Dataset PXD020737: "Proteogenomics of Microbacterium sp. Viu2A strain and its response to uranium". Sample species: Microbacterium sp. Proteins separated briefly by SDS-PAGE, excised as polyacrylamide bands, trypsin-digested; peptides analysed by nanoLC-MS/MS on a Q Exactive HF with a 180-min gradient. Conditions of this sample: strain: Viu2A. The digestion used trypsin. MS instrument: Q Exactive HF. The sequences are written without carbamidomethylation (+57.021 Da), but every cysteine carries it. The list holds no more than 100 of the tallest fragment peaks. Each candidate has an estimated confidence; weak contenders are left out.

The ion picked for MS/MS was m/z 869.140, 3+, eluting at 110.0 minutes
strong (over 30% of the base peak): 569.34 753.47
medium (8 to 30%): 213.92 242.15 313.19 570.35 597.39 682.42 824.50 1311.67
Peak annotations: 569.34 -> y5 | 753.47 -> y7 | 824.50 -> y8 | 682.42 -> y6 | 313.19 -> b3 | 1311.67 -> b12 | 242.15 -> b2
Candidate: IQAVVEDRGIETIEDLAAIPPTVR (confidence 0.90)
Calculated monoisotopic mass: 2604.4123 Da
Backbone bonds with an ion: 7 of 23
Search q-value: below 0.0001
From protein: ABC transporter ATP-binding protein (NMQ05_11845, A0ACD4B2I8)
Protein positions: 274-297
Measured neutral mass: 2604.398 Da
Residues whose order the peaks leave open: I1-Q2, V4-T12, I13-L16, P20-R24